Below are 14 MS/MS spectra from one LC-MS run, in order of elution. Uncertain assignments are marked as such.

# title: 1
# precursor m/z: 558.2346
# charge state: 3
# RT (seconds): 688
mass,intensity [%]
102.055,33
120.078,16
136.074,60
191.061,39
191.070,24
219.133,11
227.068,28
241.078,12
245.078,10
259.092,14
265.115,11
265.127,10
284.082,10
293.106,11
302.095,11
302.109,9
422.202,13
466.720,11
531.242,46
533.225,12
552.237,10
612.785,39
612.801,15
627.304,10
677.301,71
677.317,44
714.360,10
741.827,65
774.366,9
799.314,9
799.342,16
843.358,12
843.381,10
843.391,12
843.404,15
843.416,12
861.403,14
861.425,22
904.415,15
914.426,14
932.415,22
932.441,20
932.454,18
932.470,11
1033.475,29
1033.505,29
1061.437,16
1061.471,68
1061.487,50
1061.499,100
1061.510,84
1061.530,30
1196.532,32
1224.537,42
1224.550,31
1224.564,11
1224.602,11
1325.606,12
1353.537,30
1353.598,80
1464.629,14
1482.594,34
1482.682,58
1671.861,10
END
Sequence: FAHRDFSAEYEEDG
Match confidence: confident, 99%
Mods: none
Share of listed intensity explained: 49%
Source protein: Apolipoprotein B-100 (APOB, P04114)
Taxon: Homo sapiens
Residues whose order the peaks leave open: F1-D5
Peak labels: 191.070 y2, 627.304 b5, 774.366 b6, 861.403 b7, 932.441 b8, 466.720 b8^2, 1061.487 b9, 531.242 b9^2, 1224.537 b10, 612.785 b10^2, 1353.598 b11, 677.301 b11^2, 1482.594 b12, 741.827 b12^2, 799.342 b13^2, 302.095 y3-H2O, 843.391 b7-H2O, 422.202 b7-H2O^2, 914.426 b8-H2O, 1464.629 b12-H2O, 1033.505 a9, 1325.606 a11, 552.237 precursor-H2O^3, 227.068 int(ED-H2O), 245.078 int(ED), 259.092 int(EE), 102.055 immonium E, 120.078 immonium F, 136.074 immonium Y

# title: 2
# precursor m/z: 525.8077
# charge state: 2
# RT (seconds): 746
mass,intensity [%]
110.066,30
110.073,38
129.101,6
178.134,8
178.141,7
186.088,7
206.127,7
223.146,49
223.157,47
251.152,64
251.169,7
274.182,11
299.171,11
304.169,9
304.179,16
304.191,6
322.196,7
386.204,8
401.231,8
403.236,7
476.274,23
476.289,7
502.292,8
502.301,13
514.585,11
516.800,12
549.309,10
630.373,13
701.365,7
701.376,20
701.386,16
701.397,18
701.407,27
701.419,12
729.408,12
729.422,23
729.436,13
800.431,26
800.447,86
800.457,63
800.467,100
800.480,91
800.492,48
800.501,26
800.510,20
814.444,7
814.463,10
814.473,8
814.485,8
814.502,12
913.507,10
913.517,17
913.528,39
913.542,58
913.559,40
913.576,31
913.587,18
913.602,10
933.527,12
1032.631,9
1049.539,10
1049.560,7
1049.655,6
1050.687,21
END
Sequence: HLANIVERV
Match confidence: fairly confident, 90%
Mods: none
Share of listed intensity explained: 32%
Residues whose order the peaks leave open: N4-I5
Peak labels: 274.182 y2, 403.236 y3, 502.301 y4, 729.422 y6, 800.467 y7, 913.542 y8, 251.152 b2, 322.196 b3, 549.309 b5, 933.527 b8, 386.204 y3-NH3, 304.179 b3-H2O, 630.373 b6-H2O, 223.157 a2, 516.800 precursor-H2O^2, 299.171 int(LAN), 110.073 immonium H

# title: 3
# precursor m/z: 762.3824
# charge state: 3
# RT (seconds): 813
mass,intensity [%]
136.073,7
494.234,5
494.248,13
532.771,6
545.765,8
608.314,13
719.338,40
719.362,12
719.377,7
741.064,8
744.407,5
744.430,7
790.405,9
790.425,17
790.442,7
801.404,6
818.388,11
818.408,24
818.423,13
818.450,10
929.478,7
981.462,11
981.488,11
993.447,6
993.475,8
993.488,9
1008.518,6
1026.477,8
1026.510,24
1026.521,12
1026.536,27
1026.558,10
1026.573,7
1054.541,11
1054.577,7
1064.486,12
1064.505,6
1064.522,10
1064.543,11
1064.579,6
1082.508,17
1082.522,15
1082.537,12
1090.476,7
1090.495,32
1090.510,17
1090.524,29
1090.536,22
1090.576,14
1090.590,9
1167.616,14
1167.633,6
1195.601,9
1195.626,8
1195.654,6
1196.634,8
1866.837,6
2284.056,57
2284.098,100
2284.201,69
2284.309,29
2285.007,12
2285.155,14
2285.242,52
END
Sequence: [Gln->pyro-Glu]-QPREPQVYTLPPSREEM[Oxidation]TK
Match confidence: fairly confident, 90%
Mods: cyclisation to pyroglutamate on the N-terminus and oxidation on M17
Share of listed intensity explained: 24%
Residues whose order the peaks leave open: Q1-E4, P5-Q6, P12-K19
Peak labels: 993.475 y8, 1090.524 y9, 545.765 y9^2, 494.234 b4, 719.338 b6, 818.423 b7, 981.488 b8, 1082.522 b9, 1195.601 b10, 929.478 y8-CH4SO, 1026.521 y9-CH4SO, 801.404 b7-NH3, 1064.522 b9-H2O, 532.771 b9-H2O^2, 790.425 a7, 1054.541 a9, 1167.616 a10, 2285.155 precursor, 136.073 immonium Y

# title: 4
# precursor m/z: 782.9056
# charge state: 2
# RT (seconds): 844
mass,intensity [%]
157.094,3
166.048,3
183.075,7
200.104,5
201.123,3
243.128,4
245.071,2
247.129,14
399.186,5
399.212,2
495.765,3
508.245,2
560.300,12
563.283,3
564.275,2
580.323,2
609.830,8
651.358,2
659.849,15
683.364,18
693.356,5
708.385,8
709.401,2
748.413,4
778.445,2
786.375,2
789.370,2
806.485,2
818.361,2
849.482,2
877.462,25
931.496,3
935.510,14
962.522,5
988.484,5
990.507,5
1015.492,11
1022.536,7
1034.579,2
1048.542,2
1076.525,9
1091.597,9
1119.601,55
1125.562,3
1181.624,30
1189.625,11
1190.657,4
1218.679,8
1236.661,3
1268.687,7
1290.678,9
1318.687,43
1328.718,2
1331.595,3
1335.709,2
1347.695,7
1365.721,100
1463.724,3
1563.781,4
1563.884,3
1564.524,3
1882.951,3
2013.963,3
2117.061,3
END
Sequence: AQPSPARAPAELEVE
Match confidence: confident, 99%
Mods: none
Share of listed intensity explained: 53%
Source protein: Phorbol-12-myristate-13-acetate-induced protein 1 (PMAIP1, Q13794)
Taxon: Homo sapiens
Residues whose order the peaks leave open: A1-Q2, P5-R7, P9-E11
Peak labels: 247.129 y2, 786.375 y7, 1181.624 y11, 1268.687 y12, 1365.721 y13, 683.364 y13^2, 200.104 b2, 708.385 b7, 1076.525 b11, 1189.625 b12, 1318.687 b13, 659.849 b13^2, 709.401 b14^2, 1347.695 y13-H2O, 183.075 b2-NH3, 651.358 b13-NH3^2, 1290.678 a13, 580.323 int(PSPARA)

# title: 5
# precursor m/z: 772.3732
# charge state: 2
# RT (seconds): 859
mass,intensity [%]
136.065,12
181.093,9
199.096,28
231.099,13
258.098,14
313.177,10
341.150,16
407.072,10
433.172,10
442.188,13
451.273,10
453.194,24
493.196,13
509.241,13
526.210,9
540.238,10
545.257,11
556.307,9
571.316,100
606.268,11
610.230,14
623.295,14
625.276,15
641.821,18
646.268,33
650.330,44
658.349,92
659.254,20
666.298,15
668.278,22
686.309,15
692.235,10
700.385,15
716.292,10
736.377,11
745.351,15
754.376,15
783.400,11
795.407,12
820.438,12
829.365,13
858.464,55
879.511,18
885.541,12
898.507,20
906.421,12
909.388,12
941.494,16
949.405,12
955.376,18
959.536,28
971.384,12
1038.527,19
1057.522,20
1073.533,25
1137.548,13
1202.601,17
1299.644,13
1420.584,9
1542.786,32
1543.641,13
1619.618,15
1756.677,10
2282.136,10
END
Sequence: EDPENTSISPGREL
Match confidence: confident, 99%
Mods: none
Share of listed intensity explained: 36%
Source protein: Endothelial lipase (LIPG, Q9Y5X9)
Taxon: Homo sapiens
Residues whose order the peaks leave open: E1-D2, N5-T6, S7-I8, P10-L14
Peak labels: 571.316 y5, 658.349 y6, 858.464 y8, 1073.533 y10, 1202.601 y11, 1299.644 y12, 650.330 y12^2, 941.494 y9-H2O, 641.821 y12-NH3^2, 955.376 b9-H2O, 341.150 int(PEN), 442.188 int(PENT)

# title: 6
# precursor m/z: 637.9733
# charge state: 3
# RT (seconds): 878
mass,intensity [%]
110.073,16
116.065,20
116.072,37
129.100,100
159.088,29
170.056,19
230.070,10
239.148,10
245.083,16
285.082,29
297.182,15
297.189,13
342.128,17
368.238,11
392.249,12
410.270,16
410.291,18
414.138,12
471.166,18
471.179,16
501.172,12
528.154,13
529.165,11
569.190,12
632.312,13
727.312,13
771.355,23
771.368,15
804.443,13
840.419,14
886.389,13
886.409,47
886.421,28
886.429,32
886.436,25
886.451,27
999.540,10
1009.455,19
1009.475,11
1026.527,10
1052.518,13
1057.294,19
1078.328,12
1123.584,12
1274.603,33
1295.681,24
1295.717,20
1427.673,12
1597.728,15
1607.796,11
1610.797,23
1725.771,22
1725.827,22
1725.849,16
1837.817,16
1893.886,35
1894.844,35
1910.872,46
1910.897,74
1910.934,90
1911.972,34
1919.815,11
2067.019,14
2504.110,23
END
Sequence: WDEDAPAKIPDEEATKP
Match confidence: fairly confident, 90%
Mods: none
Share of listed intensity explained: 18%
Source protein: Calnexin (CANX, P27824)
Taxon: Homo sapiens
Residues whose order the peaks leave open: E3-A5, P6-K8, D11-K16
Peak labels: 116.072 y1, 886.421 y8, 999.540 y9, 1295.681 y12, 1610.797 y15, 1725.827 y16, 1026.527 b9, 1123.584 b10, 771.355 y7-H2O, 1009.455 b9-NH3, 159.088 a1, 632.312 precursor-NH3^3

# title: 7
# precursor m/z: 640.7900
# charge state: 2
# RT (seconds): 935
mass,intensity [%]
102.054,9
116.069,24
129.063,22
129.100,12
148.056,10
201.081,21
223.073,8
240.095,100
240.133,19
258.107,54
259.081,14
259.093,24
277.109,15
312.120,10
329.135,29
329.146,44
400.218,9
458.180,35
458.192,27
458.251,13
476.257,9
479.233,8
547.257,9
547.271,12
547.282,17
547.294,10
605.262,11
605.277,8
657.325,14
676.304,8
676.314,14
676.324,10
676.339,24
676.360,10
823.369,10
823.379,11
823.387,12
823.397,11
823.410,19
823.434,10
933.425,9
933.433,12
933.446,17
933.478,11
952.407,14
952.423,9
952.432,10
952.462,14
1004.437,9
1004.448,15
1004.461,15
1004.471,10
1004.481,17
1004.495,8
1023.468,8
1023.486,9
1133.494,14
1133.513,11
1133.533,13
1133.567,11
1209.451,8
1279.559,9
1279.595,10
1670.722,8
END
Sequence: YPSTVGAEAQEE
Match confidence: tentative, 50%
Lower-ranked matches: FEAQERATEAE (tentative, 40%)
Peak labels, taking the likeliest candidate: 148.056 y1, 277.109 y2, 605.262 y5, 676.304 y6, 933.425 y9, 605.277 b6, 676.324 b7, 1004.471 b10, 1133.513 b11, 259.093 y2-H2O, 458.192 y4-H2O, 102.054 immonium E

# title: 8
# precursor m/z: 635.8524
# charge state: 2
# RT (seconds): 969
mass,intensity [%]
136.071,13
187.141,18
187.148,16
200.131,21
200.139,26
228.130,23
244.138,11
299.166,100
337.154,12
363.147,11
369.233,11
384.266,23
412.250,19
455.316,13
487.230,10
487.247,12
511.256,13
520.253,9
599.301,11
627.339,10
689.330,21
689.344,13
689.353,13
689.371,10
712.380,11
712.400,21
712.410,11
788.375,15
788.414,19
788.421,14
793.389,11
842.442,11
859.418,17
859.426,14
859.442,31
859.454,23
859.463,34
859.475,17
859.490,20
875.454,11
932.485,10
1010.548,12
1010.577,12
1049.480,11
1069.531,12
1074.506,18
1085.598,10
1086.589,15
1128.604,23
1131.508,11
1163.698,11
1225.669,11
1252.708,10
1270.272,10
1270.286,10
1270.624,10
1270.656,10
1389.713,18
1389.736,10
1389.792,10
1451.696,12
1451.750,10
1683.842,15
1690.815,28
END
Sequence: LANIAVDKANLE
Match confidence: confident, 99%
Mods: none
Share of listed intensity explained: 25%
Source protein: HLA class II histocompatibility antigen, DR alpha chain (HLA-DRA, P01903)
Taxon: Homo sapiens
Residues whose order the peaks leave open: L1-A2, D7-N10, L11-E12
Peak labels: 689.344 y6, 788.414 y7, 859.454 y8, 1086.589 y10, 299.166 b3, 412.250 b4, 1010.577 b10, 842.442 y8-NH3, 1069.531 y10-NH3, 384.266 a4, 627.339 precursor-NH3^2

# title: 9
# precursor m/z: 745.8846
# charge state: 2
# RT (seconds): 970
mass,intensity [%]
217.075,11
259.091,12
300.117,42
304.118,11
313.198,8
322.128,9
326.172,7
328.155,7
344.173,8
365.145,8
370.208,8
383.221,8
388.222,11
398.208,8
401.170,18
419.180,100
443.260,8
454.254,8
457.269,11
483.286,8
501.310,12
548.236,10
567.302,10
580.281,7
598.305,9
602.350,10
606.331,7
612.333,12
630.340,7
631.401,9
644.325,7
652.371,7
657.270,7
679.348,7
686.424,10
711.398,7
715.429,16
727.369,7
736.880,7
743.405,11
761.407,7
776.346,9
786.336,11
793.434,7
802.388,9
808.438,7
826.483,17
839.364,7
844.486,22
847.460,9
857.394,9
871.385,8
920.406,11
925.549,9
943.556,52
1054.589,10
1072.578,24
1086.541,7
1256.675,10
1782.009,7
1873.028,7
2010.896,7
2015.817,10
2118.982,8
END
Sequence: TGKTITLEVEPSDT
Match confidence: confident, 99%
Mods: none
Share of listed intensity explained: 59%
Residues whose order the peaks leave open: T1-T4, D13-T14
Peak labels: 322.128 y3, 419.180 y4, 548.236 y5, 776.346 y7, 388.222 b4, 501.310 b5, 602.350 b6, 715.429 b7, 844.486 b8, 943.556 b9, 1072.578 b10, 1256.675 b12, 217.075 y2-H2O, 304.118 y3-H2O, 401.170 y4-H2O, 871.385 y8-H2O, 370.208 b4-H2O, 483.286 b5-H2O, 826.483 b8-H2O, 925.549 b9-H2O, 1054.589 b10-H2O, 736.880 precursor-H2O^2, 300.117 int(PSD), 326.172 int(VEP), 443.260 int(TLEV), 457.269 int(ITLE)

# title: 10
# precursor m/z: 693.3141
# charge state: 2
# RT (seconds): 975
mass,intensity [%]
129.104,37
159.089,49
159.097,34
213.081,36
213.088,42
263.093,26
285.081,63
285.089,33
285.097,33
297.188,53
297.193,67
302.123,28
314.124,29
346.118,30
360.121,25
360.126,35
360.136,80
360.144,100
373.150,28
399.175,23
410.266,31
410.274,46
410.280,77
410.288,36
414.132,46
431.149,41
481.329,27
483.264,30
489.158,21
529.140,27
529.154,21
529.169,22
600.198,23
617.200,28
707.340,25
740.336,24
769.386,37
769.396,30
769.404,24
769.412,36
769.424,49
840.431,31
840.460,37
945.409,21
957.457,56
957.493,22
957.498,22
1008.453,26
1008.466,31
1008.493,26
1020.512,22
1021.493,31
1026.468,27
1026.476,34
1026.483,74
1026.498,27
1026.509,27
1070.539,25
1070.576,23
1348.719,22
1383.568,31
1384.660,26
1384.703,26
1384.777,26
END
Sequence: WDEDAPAKIPDE
Match confidence: confident, 99%
Mods: none
Share of listed intensity explained: 26%
Source protein: Calnexin (CANX, P27824)
Taxon: Homo sapiens
Residues whose order the peaks leave open: W1-D2, P6-I9, D11-E12
Peak labels: 263.093 y2, 360.144 y3, 769.412 y7, 840.460 y8, 302.123 b2, 431.149 b3, 617.200 b5, 1026.483 b9, 1008.466 b9-H2O, 297.193 int(PAK), 410.280 int(PAKI), 159.089 immonium W

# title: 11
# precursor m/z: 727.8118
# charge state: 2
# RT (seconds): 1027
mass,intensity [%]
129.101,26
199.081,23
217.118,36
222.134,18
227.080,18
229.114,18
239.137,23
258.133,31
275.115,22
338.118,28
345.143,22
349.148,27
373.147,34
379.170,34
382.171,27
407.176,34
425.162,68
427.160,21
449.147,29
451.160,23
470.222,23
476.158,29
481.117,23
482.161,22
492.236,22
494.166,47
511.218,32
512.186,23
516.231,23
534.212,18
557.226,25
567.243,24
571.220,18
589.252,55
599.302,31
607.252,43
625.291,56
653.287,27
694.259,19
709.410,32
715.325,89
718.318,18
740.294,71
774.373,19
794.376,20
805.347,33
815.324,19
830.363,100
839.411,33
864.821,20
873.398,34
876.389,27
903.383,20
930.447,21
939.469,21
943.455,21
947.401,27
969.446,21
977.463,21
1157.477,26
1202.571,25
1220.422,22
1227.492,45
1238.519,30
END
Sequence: NICPETGLDSQDY
Match confidence: leaning, 70%
Lower-ranked matches: anything else (doubtful, 30%)
Peak labels: 425.162 y3, 512.186 y4, 740.294 y6, 1227.492 y11, 557.226 b5, 715.325 b7, 943.455 b9, 494.166 y4-H2O

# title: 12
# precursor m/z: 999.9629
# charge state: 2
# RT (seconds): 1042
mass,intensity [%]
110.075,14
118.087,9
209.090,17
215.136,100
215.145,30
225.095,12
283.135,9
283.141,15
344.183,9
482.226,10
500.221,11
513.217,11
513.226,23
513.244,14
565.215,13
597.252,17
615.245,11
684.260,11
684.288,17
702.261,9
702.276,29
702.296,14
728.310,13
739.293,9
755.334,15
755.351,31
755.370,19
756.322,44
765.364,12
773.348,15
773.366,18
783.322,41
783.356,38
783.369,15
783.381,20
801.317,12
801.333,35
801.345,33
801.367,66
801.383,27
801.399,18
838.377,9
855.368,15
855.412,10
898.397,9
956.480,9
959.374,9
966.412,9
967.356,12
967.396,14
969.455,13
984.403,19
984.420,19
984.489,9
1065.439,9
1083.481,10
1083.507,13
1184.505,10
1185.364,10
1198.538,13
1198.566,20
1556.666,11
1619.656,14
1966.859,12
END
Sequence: HSFGADSVPANTENEVEPV
Match confidence: confident, 99%
Mods: none
Share of listed intensity explained: 38%
Source protein: Amyloid-beta precursor protein (APP, P05067)
Taxon: Homo sapiens
Residues whose order the peaks leave open: H1-S2, F3-A5, E13-E15
Peak labels: 118.087 y1, 215.136 y2, 344.183 y3, 1198.566 y11, 225.095 b2, 500.221 b5, 615.245 b6, 702.276 b7, 801.345 b8, 898.397 b9, 969.455 b10, 1083.481 b11, 1184.505 b12, 1556.666 b15, 1083.507 y10-H2O, 482.226 b5-H2O, 597.252 b6-H2O, 684.260 b7-H2O, 783.356 b8-H2O, 1065.439 b11-H2O, 110.075 a1, 773.348 a8, 283.135 int(PAN), 513.226 int(PANTE)

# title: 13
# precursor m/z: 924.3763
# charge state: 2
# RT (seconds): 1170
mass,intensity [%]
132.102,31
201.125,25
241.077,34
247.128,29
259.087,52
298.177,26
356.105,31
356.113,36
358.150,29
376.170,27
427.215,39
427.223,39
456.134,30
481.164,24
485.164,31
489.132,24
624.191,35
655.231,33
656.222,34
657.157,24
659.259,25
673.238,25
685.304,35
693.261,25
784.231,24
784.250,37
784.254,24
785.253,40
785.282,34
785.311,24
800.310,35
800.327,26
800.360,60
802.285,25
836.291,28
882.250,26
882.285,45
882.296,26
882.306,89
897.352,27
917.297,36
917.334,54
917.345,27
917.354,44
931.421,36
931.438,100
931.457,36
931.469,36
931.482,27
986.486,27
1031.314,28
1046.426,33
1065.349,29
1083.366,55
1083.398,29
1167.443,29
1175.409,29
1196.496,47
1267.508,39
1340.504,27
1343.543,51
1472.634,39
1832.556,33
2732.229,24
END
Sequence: EEADNNEDPSIEEEDL
Match confidence: confident, 99%
Mods: none
Share of listed intensity explained: 32%
Source protein: Keratinocyte-associated transmembrane protein 2 (KCT2, Q8NC54)
Taxon: Homo sapiens
Residues whose order the peaks leave open: A3-N6, P9-E12
Peak labels: 132.102 y1, 247.128 y2, 376.170 y3, 931.421 y8, 1046.426 y9, 259.087 b2, 673.238 b6, 802.285 b7, 917.297 b8, 1343.543 b12, 358.150 y3-H2O, 241.077 b2-H2O, 655.231 b6-H2O, 656.222 b6-NH3, 784.254 b7-H2O, 785.253 b7-NH3, 1083.398 b10-H2O, 1196.496 b11-H2O, 298.177 int(PSI), 427.215 int(PSIE), 685.304 int(PSIEEE)

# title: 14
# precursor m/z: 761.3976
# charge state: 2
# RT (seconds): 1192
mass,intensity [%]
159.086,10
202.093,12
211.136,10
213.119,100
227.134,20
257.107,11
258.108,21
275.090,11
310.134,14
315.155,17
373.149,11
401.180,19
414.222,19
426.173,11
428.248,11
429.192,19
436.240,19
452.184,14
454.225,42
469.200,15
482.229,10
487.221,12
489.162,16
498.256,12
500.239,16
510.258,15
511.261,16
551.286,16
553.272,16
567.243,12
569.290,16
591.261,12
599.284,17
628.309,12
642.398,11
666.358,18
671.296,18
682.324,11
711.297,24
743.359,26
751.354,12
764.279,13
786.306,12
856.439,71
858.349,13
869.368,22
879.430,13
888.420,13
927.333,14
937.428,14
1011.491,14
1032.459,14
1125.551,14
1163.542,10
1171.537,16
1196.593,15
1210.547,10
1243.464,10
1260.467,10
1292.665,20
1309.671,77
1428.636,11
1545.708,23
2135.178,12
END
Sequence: AEVEKDAIPENLPP
Match confidence: fairly confident, 90%
Mods: none
Share of listed intensity explained: 37%
Source protein: Albumin (ALB, P02769)
Taxon: Bos taurus
Residues whose order the peaks leave open: A1-E4, K5-A7, E10-N11
Peak labels: 213.119 y2, 569.290 y5, 666.358 y6, 429.192 b4, 743.359 b7, 856.439 b8, 1196.593 b11, 1309.671 b12, 551.286 y5-H2O, 1292.665 b12-NH3, 428.248 int(KDAI), 454.225 int(IPEN)

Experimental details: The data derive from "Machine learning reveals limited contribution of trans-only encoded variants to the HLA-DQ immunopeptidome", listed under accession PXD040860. This one is from Homo sapiens. The sample: run type: fraction series; strain: IHW09031; material: HLA-homozygous B lymphoblastoid cells; medium: RPMI with 15% fetal bovine serum and sodium pyruvate; extract: HLA-DQ-bound peptides (SPVL3 antibody affinity eluate); fraction: RP-HPLC fraction 19. The analysis was done without digesting the sample with a protease. The mass spectrometer was TripleTOF 5600.